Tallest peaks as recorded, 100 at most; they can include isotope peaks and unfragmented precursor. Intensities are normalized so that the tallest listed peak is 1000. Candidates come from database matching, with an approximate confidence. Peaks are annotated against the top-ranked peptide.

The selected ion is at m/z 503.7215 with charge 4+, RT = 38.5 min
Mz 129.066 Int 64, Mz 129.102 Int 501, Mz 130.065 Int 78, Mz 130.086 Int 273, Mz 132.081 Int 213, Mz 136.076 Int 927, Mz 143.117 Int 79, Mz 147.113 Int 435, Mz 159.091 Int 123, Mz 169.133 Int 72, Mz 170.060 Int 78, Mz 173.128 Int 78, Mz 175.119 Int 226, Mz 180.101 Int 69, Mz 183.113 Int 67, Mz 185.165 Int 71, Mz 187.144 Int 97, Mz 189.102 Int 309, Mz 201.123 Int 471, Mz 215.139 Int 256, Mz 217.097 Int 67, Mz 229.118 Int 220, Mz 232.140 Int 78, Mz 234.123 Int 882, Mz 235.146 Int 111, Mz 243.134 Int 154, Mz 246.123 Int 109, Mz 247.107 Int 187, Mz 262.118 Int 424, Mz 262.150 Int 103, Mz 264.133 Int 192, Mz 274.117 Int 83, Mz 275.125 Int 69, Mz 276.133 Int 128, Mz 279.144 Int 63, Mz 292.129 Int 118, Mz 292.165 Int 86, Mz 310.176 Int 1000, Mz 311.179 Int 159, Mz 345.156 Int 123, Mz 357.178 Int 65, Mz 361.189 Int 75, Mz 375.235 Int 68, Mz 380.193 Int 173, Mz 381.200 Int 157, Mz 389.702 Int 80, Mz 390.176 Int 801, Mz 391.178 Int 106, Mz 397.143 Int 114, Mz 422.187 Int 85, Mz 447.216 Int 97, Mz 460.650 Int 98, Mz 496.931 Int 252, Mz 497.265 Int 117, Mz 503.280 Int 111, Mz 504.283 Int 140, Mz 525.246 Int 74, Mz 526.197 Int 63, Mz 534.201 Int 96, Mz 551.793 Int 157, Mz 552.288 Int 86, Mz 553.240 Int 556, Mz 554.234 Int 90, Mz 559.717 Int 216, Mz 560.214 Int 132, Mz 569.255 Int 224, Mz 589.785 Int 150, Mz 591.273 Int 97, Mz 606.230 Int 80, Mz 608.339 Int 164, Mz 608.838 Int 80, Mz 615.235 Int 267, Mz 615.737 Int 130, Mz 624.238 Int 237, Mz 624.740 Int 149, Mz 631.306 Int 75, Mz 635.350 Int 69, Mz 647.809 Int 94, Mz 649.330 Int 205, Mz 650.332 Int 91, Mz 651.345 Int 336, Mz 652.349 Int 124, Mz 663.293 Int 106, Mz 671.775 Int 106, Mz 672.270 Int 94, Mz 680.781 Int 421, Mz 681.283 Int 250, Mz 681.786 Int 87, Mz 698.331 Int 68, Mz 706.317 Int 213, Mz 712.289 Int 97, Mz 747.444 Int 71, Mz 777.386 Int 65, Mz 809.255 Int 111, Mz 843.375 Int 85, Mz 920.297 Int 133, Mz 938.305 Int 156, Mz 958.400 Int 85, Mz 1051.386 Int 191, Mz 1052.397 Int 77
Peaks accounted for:
129.102	y1-H2O
130.086	y1-NH3
136.076	Imm-Y
147.113	y1
215.139	int. LE-CO
234.123	a2
243.134	int. LE
262.118	b2
264.133	int. QY-CO
275.125	int. HH
276.133	int. FQ
292.129	int. QY
292.165	y2-H2O
310.176	y2
311.179	y2 iso1
390.176	b3
391.178	b3 iso1
397.143	int. HSGD
422.187	y7 2+
504.283	int. QYVL
525.246	a4
553.240	b4
559.717	y9 2+
560.214	y9 2+ iso1
569.255	y5
615.235	y10-H2O 2+
615.737	y10-H2O 2+ iso1
624.238	y10 2+
624.740	y10 2+ iso1
671.775	y11-H2O 2+
680.781	y11 2+
681.283	y11 2+ iso1
681.786	y11 2+ iso2
706.317	y6
843.375	y7
958.400	y8
Best candidate: (cam)-GFQYVLEC(cam)DHHSGDYK, moderate
Neutral mass: 2010.857 Da

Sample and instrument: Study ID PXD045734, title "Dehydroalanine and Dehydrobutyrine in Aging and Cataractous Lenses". The biological material was derived from Homo sapiens. Recorded for this sample: material: lens fiber cells; extract: urea-insoluble fraction; lens region: inner nucleus. Digestion protease: trypsin. Spectra were acquired by HCD fragmentation; the instrument was Q Exactive.